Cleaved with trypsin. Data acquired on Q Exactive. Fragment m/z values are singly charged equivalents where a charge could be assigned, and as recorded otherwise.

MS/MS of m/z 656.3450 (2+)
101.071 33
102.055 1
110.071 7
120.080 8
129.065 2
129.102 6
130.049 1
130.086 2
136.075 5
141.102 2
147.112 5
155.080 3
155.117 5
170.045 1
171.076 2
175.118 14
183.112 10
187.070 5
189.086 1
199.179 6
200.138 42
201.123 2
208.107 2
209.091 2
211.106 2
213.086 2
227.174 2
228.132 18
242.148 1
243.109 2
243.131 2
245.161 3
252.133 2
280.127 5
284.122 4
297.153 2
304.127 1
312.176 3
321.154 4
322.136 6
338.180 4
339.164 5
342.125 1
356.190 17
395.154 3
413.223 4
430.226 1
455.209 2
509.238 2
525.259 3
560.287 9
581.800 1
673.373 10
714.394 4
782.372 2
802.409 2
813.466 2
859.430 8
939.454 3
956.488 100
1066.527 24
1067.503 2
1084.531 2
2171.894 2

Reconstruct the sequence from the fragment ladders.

The precursor at m/z 656.3450, charge 2+, has a neutral mass of 1310.675 Da.

y ions: C-terminus first, starting mass water plus a proton (19.018):
y1 175.118: +156.100 = R
y2 312.176: +137.058 = H
y3 413.223: +101.047 = T
y4 560.287: +147.064 = F
y5 673.373: +113.086 = L/I
y6 802.409: +129.036 = E
y7 859.430: +57.021 = G
y8 956.488: +97.058 = P
MH+ minus the last y ion: 355.19 = a gap that this step does not resolve

We read the b series from the N-terminus, starting from a proton (1.007):
b2 228.132: +227.125 = a mass that would fit A + R, or L/I + N, or Q + V
b3 356.190: +128.058 = Q

Result: <227.125>QPGELFTHR, incomplete where a mass is shown. Each L may be isoleucine.

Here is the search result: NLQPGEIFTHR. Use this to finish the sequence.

NL accounts for the 227.125 gap (calc. 227.127).
Calculated mass 1310.673 Da; observed 1310.675 Da.

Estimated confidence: 99%
Interpreted peaks: y(8) 956.488, a(2) 200.138, immonium Q 101.071, y(9)-H2O 1066.527, b(2) 228.132, b(3) 356.190, y(1) 175.118, y(5) 673.373, y(4) 560.287, immonium F 120.080, y(7) 859.430, immonium H 110.071, b(3)-NH3 339.164, int. GE 187.070, y(3) 413.223, b(3)-H2O 338.180, int. PGE 284.122, y(8)-NH3 939.454, int. PG 155.080, y(2) 312.176, b(2)-NH3 211.106, int. EI 243.131, y(6) 802.409, y(7)²⁺ 430.226, immonium E 102.055, int. LQ 242.148